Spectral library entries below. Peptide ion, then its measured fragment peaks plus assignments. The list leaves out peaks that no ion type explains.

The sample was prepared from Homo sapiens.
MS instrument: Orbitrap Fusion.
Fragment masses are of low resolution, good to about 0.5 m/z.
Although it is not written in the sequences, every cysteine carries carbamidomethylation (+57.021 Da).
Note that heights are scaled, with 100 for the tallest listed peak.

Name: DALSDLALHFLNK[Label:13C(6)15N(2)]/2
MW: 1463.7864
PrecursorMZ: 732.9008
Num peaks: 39
137.05 42 y1-H2O
155.01 23 y1
159.04 70 a2
187.03 100 b2
251.06 17 y2-H2O
252.11 21 y2-NH3
269.13 45 y2
272.08 13 a3
300.13 56 b3
369.20 14 b4-H2O
382.27 23 y3
387.10 21 b4
482.30 11 y8++
484.21 21 b5-H2O
502.27 15 b5
511.29 12 y4-H2O
512.24 17 y4-NH3
529.26 51 y4
530.27 13 y4 M+1
539.86 13 y9++
583.48 25 y10++
640.01 23 y11++
649.34 11 y5-NH3
666.35 68 y5
667.34 24 y5 M+1
686.36 15 b7
779.46 39 y6
780.39 11 y6 M+1
850.42 61 y7
851.44 23 y7 M+1
936.39 18 b9
963.52 37 y8
964.53 17 y8 M+1
1078.54 40 y9
1079.56 19 y9 M+1
1148.53 16 y10-NH3
1165.53 84 y10
1166.53 57 y10 M+1
1278.64 11 y11
Estimated confidence: very high, 99%

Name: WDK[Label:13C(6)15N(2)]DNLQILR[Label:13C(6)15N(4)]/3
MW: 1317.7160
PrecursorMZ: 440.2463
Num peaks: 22
159.11 100 imm W
167.09 15 y1-H2O
185.15 90 y1
280.19 33 y2-H2O
298.24 51 y2
411.36 87 y3
412.36 15 y3 M+1
421.24 20 b3-NH3
521.33 17 y4-H2O
522.32 63 y4-NH3
523.31 15 y4-NH3 M+1
536.24 30 b4-NH3
537.24 10 b4-NH3 M+1
539.34 80 y4
540.35 21 y4 M+1
652.48 19 y5
749.49 8 y6-NH3
766.50 22 y6
767.45 9 y6 M+1
864.49 10 y7-NH3
881.52 33 y7
882.50 15 y7 M+1
Estimated confidence: very high, 99%